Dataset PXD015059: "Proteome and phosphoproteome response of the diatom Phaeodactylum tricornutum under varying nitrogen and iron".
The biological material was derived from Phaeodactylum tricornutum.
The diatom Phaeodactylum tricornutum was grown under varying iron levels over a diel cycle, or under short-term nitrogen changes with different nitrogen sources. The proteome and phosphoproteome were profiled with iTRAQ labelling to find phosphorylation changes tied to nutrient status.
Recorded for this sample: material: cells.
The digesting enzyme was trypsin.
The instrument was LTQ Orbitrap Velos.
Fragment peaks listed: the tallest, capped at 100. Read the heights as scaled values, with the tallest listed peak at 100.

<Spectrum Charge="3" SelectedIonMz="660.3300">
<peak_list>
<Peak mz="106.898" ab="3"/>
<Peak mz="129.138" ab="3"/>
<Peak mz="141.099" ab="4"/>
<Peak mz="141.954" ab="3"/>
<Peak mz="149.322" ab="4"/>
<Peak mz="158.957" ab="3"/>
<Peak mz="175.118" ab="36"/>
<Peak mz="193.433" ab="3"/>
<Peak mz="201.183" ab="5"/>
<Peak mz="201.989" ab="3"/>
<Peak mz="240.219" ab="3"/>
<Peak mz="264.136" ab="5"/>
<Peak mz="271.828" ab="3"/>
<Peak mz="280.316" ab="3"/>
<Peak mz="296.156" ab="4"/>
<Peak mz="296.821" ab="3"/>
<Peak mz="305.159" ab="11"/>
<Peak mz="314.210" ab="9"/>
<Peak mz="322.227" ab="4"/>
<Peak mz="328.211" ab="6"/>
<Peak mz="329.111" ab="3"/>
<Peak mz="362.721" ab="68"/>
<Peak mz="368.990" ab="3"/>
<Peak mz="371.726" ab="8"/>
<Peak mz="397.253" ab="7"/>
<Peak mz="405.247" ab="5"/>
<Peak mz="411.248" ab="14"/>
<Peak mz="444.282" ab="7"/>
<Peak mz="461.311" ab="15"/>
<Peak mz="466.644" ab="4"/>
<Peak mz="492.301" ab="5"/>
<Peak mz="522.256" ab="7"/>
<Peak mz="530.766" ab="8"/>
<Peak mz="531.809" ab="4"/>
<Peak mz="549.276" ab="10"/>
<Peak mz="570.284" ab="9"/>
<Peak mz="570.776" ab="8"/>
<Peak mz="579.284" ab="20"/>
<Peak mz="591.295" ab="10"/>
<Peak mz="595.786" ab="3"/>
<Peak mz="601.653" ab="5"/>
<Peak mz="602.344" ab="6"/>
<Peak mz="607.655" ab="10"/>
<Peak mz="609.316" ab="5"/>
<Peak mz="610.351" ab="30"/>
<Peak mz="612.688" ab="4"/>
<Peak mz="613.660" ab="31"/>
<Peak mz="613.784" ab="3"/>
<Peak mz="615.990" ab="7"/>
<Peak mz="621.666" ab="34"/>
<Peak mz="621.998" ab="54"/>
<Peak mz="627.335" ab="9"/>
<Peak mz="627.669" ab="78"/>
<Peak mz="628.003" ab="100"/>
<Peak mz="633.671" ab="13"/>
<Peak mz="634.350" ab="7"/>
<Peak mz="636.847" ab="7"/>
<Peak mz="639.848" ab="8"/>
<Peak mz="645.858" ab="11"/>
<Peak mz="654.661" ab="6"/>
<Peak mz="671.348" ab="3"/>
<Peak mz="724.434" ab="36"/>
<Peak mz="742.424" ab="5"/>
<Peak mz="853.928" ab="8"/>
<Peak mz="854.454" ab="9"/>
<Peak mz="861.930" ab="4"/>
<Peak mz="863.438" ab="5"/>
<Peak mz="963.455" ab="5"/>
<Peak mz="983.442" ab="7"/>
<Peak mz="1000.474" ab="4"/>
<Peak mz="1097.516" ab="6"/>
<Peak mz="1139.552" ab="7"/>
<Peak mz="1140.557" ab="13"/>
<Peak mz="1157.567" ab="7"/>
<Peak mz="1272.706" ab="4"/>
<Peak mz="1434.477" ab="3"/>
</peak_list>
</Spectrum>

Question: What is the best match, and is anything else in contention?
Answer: (+304.21)-RPPS(+79.97)PPPAADYRDR, firm

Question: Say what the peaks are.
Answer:
| m/z | ion |
|---|---|
| 175.118 | y(1) |
| 296.156 | y(4)-H2O++ |
| 305.159 | y(4)++ |
| 328.211 | b(3)++ |
| 362.721 | b(4)-H3PO4++ |
| 411.248 | b(5)-H3PO4++ |
| 461.311 | b(1) |
| 522.256 | y(9)-NH3++ |
| 530.766 | y(9)++ |
| 570.284 | y(10)-H2O++ |
| 570.776 | y(10)-NH3++ |
| 579.284 | y(10)++ |
| 591.295 | y(4)-H2O |
| 609.316 | y(4) |
| 613.784 | y(11)-H3PO4++ |
| 627.669 | precursor-H3PO4+++ |
| 628.003 | precursor-H3PO4+++ M+1 |
| 636.847 | b(10)-H3PO4++ |
| 654.661 | precursor-NH3+++ |
| 724.434 | b(4)-H3PO4 |
| 853.928 | b(13)-H3PO4++ |
| 963.455 | y(8) |
| 1139.552 | y(10)-H2O |
| 1140.557 | y(10)-NH3 |
| 1157.567 | y(10) |
| 1272.706 | b(10)-H3PO4 |

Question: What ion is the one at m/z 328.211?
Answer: m/z 328.211 is labelled b(3)++, which refers to the first 3 residues (RPP), charge 2+.